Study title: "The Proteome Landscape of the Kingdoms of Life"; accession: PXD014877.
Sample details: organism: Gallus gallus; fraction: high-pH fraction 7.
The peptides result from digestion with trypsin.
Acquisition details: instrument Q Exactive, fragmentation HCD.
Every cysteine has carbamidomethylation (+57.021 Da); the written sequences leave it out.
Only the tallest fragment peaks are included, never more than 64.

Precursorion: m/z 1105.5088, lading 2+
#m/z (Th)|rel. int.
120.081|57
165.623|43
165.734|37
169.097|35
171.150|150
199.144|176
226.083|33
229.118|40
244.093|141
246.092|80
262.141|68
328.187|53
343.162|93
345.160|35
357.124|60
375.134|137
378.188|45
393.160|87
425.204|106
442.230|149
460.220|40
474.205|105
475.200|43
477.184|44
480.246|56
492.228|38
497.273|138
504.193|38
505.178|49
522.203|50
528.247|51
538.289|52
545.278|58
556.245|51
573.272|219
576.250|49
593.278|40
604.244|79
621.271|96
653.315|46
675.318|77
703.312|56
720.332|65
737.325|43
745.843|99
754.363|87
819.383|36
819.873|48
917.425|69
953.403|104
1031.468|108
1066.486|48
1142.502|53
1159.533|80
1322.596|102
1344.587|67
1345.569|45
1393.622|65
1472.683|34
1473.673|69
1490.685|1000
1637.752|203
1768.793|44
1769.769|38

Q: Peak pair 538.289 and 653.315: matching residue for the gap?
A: Spacing 115.026 -> aspartate (D), residue mass 115.027.

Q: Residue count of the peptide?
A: A total of 18 residues.

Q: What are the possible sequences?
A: VVENMFPAYQNYTDLYDK (near certain)

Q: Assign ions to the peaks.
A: 1490.685: y12, 573.272: b5, 1637.752: y13, 199.144: b2, 171.150: a2, 442.230: b4, 244.093: int EN, 375.134: int ENM, 1031.468: y8, 425.204: y3, 474.205: int VENM, 1322.596: y10, 745.843: y12(2+), 343.162: int VEN, 754.363: y6, 393.160: int NMF, 246.092: int NM, 1159.533: y9, 917.425: y7, 262.141: y2, 1393.622: y11, 357.124: int ENM-H2O, 545.278: a5, 120.081: imm(F), 703.312: b6-NH3, 1142.502: y9-NH3, 328.187: b3, 538.289: y4, 556.245: b5-NH3, 522.203: int ENMF, 653.315: y5, 1768.793: y14, 737.325: int PAYQNY, 460.220: int PAYQ, 229.118: int VE, 819.383: y13(2+), 169.097: int PA, 1472.683: y12-H2O, 226.083: int EN-H2O

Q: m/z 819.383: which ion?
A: Peak at m/z 819.383, assigned y13(2+): the last 13 residues (FPAYQNYTDLYDK), charge 2+.

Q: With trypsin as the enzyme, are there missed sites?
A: No site was missed.

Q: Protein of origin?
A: Guanine deaminase (GDA, A0A8V0YVA5, Gallus gallus), residues 276 to 293.